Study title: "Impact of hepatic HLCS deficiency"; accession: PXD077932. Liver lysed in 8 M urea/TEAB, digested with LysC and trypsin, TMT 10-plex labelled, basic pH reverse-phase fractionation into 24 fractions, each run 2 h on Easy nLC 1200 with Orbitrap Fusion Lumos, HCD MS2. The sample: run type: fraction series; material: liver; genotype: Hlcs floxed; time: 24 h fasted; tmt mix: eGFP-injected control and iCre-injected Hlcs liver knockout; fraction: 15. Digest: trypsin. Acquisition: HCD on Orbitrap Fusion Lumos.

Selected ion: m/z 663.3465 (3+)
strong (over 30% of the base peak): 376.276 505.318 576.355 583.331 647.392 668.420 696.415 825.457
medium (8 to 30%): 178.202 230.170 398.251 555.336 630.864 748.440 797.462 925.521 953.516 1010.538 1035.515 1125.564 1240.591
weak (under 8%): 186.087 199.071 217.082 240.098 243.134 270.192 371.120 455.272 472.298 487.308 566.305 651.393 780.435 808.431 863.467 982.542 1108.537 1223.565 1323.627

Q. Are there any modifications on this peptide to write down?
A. Yes, namely a TMT 6/10/11-plex tag on K16.

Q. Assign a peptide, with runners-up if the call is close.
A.
1) RLQGQLEQGDDTAAEK(+229.16) - confident

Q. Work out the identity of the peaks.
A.
- y(3), 576.355
- b(7), 825.457
- y(2), 505.318
- y(1), 376.276
- b(6), 696.415
- y(4), 647.392
- b(5), 583.331
- a(6), 668.420
- a(7), 797.462
- b(8), 953.516
- b(10), 1125.564
- b(11), 1240.591
- tag ion, 230.170
- b(3), 398.251
- y(5), 748.440
- a(8), 925.521
- a(5), 555.336
- b(9), 1010.538
- y(8), 1035.515
- y(6), 863.467
- y(2)-H2O, 487.308
- b(4), 455.272
- b(10)-NH3, 1108.537
- internal DT, 217.082
- internal DT-H2O, 199.071
- b(7)-NH3, 808.431
- b(11)-NH3, 1223.565
- a(9), 982.542
- internal LE, 243.134
- b(5)-NH3, 566.305
- b(12)-H2O, 1323.627
- b(2), 270.192
- internal QG, 186.087